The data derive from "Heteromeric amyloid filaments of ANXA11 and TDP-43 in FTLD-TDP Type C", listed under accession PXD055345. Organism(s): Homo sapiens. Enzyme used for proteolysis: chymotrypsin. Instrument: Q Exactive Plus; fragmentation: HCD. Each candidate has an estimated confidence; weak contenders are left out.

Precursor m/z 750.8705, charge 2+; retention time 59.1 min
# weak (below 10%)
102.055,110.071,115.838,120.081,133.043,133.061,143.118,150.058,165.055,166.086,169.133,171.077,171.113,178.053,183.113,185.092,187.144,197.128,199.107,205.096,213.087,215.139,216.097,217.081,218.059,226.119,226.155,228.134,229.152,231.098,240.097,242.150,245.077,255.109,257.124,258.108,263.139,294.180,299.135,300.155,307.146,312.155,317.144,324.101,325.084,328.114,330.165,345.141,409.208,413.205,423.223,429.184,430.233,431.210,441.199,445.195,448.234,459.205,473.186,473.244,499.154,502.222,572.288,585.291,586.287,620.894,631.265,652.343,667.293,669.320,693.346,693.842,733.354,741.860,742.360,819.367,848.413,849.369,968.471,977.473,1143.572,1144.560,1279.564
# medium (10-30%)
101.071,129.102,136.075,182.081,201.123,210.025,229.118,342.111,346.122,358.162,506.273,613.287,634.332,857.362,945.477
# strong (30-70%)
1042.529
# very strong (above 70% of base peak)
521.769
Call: IDETPPVDQPSRF
How sure: very high, 99%
Elemental formula: C66H101N17O23; Matched intensity: 47%; Backbone bonds with an ion: 8 of 12; From protein: Serine/threonine-protein phosphatase 2A activator (PTPA, Q15257); Location: 123-135
Ions assigned: 101.071 = Q immonium; 102.055 = E immonium; 120.081 = F immonium; 166.086 = y1; 201.123 = a2; 229.118 = b2; 294.180 = int(PPV); 312.155 = int(PVD); 328.114 = int(DET-H2O); 330.165 = a3; 346.122 = int(DET); 358.162 = b3; 409.208 = int(PPVD); 431.210 = a4; 441.199 = b4-H2O; 459.205 = b4; 473.244 = y8 2+; 506.273 = y4; 521.769 = y9 2+; 572.288 = y10 2+; 634.332 = y5; 741.860 = precursor-H2O 2+; 742.360 = precursor-NH3 2+; 848.413 = y7; 945.477 = y8; 977.473 = b9-H2O; 1042.529 = y9; 1143.572 = y10